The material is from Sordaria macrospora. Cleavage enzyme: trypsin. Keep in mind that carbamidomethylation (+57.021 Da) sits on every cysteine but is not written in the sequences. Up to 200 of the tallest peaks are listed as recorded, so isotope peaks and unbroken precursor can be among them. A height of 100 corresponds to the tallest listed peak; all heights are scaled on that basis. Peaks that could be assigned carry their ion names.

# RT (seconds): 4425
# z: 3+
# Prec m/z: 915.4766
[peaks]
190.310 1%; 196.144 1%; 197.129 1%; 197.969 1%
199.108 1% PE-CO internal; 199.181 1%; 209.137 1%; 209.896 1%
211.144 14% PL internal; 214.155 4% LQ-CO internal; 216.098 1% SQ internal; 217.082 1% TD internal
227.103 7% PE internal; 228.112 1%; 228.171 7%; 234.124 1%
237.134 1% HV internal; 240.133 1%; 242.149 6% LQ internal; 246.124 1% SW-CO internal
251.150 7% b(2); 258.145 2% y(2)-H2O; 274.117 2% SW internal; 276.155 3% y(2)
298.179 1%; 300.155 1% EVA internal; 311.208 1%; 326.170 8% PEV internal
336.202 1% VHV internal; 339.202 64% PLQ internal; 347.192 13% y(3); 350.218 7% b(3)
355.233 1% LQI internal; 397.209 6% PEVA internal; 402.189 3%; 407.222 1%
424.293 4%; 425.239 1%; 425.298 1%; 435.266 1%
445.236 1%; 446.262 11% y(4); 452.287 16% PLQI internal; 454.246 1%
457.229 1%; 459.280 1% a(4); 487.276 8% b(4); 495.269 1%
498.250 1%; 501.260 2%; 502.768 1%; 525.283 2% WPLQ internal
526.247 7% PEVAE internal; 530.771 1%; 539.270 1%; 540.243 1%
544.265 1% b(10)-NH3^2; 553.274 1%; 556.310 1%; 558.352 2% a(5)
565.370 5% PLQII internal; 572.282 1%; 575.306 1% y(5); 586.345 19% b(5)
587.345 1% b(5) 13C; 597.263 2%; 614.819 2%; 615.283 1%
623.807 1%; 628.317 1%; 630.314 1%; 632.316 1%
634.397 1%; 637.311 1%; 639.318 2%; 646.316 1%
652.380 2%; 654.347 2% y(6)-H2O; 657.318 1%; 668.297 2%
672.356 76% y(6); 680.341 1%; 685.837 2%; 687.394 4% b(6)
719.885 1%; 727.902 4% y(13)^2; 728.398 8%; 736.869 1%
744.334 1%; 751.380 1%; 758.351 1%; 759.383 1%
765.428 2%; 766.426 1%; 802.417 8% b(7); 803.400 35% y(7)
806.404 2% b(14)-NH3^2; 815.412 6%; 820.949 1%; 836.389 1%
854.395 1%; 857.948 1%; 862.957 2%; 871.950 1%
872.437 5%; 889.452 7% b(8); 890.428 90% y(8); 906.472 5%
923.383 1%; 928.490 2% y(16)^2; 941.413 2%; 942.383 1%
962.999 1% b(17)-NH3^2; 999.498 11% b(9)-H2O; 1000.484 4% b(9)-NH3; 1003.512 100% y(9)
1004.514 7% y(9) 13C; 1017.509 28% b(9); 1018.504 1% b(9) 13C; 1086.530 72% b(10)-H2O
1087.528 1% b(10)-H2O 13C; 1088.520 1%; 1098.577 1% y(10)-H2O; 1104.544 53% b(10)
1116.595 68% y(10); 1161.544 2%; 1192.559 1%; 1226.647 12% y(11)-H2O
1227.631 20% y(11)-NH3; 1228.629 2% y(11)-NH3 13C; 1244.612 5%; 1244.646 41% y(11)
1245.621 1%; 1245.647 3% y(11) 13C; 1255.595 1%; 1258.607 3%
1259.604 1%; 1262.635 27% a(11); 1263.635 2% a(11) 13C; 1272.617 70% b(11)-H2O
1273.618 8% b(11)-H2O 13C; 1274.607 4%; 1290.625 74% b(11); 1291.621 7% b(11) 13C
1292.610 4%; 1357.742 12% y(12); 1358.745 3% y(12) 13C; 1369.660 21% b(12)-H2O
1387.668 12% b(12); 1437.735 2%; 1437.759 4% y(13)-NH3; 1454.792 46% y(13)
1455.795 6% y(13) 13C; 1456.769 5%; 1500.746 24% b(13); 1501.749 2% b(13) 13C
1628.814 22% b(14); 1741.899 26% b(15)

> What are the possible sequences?
1. LHVHVTDSQSWPLQIISMPEVAEK (99%)

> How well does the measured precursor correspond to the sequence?
The error is +2.8 ppm relative to the theoretical m/z of 915.4741.

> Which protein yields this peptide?
Beta-hexosaminidase (SMACR_04610, A0A8S9A4X4), residues 228 to 251.

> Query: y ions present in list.
y2, y3, y4, y5, y6, y7, y8, y9, y10, y11, y12, y13 and y16.